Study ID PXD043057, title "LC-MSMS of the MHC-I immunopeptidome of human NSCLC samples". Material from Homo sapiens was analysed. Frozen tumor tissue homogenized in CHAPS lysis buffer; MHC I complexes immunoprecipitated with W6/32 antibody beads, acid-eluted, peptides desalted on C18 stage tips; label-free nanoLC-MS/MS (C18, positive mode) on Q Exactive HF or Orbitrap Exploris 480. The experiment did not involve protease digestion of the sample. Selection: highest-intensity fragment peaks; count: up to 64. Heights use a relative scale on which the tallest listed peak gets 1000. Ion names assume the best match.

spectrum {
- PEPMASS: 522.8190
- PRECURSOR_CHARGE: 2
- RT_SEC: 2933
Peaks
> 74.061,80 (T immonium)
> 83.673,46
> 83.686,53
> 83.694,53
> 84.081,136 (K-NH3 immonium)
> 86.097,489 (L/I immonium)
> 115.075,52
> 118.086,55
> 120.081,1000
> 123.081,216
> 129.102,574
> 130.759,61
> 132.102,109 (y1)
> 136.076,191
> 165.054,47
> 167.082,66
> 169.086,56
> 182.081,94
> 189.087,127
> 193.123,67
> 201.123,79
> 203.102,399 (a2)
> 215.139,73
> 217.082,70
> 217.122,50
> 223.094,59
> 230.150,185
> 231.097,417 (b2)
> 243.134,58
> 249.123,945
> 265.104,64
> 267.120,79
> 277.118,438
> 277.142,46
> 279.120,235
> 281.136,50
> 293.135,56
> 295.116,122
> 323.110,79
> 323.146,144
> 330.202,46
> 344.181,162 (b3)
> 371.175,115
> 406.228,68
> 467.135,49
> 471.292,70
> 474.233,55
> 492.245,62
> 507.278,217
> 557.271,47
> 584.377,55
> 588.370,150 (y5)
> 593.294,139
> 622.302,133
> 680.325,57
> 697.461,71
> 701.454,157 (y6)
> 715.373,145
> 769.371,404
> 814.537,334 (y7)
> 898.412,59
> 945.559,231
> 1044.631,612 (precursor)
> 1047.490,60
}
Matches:
1. ETLLTLKNL (0.40)
2. TELIKVDKV (0.20)
3. something else (0.40)
Neutral mass: 1043.623 Da